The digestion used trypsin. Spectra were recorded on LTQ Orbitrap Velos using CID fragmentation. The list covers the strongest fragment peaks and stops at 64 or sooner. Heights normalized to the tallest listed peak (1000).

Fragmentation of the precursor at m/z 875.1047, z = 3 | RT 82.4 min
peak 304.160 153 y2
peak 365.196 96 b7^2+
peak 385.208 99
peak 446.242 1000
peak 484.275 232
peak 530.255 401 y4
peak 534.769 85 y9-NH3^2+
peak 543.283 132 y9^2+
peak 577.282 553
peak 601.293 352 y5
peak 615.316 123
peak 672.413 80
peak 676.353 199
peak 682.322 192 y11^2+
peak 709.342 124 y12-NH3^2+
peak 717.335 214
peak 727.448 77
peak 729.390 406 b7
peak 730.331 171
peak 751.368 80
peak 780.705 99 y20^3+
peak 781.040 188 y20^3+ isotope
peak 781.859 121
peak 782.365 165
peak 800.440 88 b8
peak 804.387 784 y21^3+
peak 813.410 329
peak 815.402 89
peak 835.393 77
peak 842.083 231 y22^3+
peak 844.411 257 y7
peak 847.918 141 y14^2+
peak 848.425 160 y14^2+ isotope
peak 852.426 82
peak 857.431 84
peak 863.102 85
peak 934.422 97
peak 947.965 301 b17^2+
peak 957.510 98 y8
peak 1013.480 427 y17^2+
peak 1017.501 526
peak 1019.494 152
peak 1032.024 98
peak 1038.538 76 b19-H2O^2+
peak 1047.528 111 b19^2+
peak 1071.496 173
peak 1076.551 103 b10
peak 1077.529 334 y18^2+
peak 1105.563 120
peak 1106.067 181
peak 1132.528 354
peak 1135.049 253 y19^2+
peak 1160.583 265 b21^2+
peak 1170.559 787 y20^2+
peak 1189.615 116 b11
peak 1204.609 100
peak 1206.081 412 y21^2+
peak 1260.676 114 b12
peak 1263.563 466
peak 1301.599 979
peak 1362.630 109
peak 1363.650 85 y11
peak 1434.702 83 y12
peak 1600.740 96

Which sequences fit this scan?
VLAAN[Deamidated]KMAEFLAYDQIDKAPEER (prob. 0.99)